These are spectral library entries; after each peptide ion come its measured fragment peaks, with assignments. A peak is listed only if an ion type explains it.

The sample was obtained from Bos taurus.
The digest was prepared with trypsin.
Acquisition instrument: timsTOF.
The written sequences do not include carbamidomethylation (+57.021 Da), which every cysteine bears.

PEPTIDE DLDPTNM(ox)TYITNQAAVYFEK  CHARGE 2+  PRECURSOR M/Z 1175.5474
```
405.209, 2 (y3-H2O)
423.223, 3 (y3)
542.244, 2 (b5)
586.281, 12 (y4)
685.353, 8 (y5)
756.381, 4 (y6)
803.326, 2 (b7)
827.422, 6 (y7)
904.359, 6 (b8)
994.968, 1 (y17-H2O^2)
1050.426, 1 (b9-NH3)
1067.449, 2 (b9)
1069.517, 1 (y9)
1166.542, 1 (prec-H2O^2)
1167.035, 10 (prec-NH3^2)
1170.570, 4 (y10)
1266.627, 1 (y11-NH3)
1281.548, 2 (b11)
2006.940, 37 (y17)
2121.957, 12 (y18)
2350.076, 100 (prec)
```
Assignment confidence: firm, 99%

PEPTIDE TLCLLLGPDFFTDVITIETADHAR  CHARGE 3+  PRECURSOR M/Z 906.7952
```
375.169, 23 (b3)
383.215, 5 (y3)
470.241, 7 (b4-H2O)
488.248, 20 (b4)
498.244, 6 (y4)
569.279, 6 (y5)
583.325, 24 (b5-H2O)
601.334, 50 (b5)
613.327, 5 (y11^2)
670.324, 11 (y6)
696.414, 9 (b6-H2O)
714.421, 10 (b6)
723.297, 5 (internal-PDFFTD)
753.433, 5 (b7-H2O)
794.907, 5 (y14^2)
799.356, 14 (y7)
974.466, 12 (y17^2)
1013.509, 6 (y9)
1172.608, 6 (y21^2)
2004.954, 100 (y18)
2118.034, 55 (y19)
2231.125, 23 (y20)
2504.236, 16 (y22)
```
Assignment confidence: firm, 99%